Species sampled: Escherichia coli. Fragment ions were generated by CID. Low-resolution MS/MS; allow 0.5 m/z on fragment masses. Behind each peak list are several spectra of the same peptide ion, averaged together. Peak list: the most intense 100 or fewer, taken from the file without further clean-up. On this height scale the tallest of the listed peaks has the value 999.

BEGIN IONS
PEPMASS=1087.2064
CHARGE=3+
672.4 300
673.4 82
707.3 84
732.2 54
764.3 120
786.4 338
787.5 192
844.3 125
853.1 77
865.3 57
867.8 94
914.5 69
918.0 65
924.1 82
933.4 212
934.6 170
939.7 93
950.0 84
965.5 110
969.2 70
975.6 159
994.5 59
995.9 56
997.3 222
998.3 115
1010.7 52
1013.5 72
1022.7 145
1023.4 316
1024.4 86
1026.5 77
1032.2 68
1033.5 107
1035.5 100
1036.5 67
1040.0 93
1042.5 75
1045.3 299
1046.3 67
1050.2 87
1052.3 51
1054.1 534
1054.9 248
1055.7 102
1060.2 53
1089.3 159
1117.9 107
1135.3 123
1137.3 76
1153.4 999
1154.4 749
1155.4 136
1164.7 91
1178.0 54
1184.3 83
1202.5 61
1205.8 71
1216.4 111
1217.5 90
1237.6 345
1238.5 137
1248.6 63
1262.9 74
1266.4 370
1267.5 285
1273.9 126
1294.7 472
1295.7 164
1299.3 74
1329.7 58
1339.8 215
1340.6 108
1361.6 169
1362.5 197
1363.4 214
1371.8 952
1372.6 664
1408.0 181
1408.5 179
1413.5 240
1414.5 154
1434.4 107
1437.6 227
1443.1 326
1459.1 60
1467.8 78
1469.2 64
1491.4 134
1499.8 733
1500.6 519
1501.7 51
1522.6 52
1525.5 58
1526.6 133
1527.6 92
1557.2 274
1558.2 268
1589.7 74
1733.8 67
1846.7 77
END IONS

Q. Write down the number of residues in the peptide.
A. Its length is 30 residues.

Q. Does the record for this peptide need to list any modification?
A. Yes. Reportable: oxidation on M19 and oxidation on M23.

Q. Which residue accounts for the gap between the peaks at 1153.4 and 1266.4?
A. A gap of 113.0 fits leucine or isoleucine (L/I), residue mass 113.1.

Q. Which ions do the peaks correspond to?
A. y(10) at 1153.4 | y(25)^2 at 1371.8 | y(10)+i at 1154.4 | b(28)^2 at 1499.8 | b(20)^2 at 1054.1 | b(24)^2 at 1294.7 | y(11) at 1266.4 | b(23)^2 at 1237.6 | y(7) at 786.4 | b(27)^2 at 1443.1 | y(6) at 672.4 | y(11)+i at 1267.5 | b(29)^2 at 1557.2 | y(12) at 1413.5 | y(26)^2 at 1437.6 | b(19)^2 at 997.3 | y(8) at 933.4 | y(7)+i at 787.5 | b(26)^2 at 1408.0 | b(13) at 1361.6 | y(12)+i at 1414.5 | y(13) at 1526.6 | y(23)^2 at 1273.9 | y(19)^2 at 1035.5 | b(17)^2 at 867.8 | y(13)+i at 1527.6 | y(17)^2 at 950.0 | y(12)^2 at 707.3 | y(6)+i at 673.4 | b(18)^2 at 924.1 | b(17) at 1733.8 | y(11)-H2O at 1248.6

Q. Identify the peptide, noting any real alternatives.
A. TDGLMPVIVQHAVSGEVLM[+15.9949]LGYM[+15.9949]NPEALDK
Confidence in the match: 0.99

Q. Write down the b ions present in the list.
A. b13, b17, b18, b19, b20, b23, b24, b26, b27, b28 and b29.